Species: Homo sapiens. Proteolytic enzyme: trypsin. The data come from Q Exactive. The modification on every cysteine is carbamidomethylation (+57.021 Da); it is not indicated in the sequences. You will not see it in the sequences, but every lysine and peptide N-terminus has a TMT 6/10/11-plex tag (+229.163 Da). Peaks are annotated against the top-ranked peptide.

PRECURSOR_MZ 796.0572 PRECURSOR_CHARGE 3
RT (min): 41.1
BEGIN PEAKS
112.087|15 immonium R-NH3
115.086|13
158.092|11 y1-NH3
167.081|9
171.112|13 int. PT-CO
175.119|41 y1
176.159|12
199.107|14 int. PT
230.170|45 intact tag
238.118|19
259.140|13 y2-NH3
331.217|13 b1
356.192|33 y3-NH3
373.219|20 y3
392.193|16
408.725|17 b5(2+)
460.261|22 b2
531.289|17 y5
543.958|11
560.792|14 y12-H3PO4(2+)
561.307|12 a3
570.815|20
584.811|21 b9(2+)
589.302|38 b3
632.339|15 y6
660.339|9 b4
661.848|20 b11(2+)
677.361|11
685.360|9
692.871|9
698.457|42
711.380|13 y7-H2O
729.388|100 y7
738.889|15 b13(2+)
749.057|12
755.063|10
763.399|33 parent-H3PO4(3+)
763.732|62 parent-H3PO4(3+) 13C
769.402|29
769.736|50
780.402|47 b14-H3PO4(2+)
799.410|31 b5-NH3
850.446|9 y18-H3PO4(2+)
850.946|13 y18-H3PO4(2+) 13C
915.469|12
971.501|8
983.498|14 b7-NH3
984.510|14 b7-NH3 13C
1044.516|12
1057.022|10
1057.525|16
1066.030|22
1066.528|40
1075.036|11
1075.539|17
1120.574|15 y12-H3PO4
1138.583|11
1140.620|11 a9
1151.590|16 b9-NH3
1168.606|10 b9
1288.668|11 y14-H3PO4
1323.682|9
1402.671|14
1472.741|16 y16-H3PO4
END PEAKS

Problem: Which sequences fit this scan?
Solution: TEEARPSPAPGPGT(+79.97)PTGTPTR
Match confidence: 0.99

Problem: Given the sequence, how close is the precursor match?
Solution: Since the calculated m/z is 796.0582, the error works out to -1.3 ppm.

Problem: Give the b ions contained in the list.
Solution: b1, b2, b3, b4, b5, b9, b11 and b13.

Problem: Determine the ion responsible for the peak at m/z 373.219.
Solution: mz=373.219; ion=y3; description=the last 3 residues (PTR), charge 1+

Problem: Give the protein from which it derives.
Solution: TBC1 domain family member 10B (TBC1D10B, Q4KMP7), residues 135 to 155.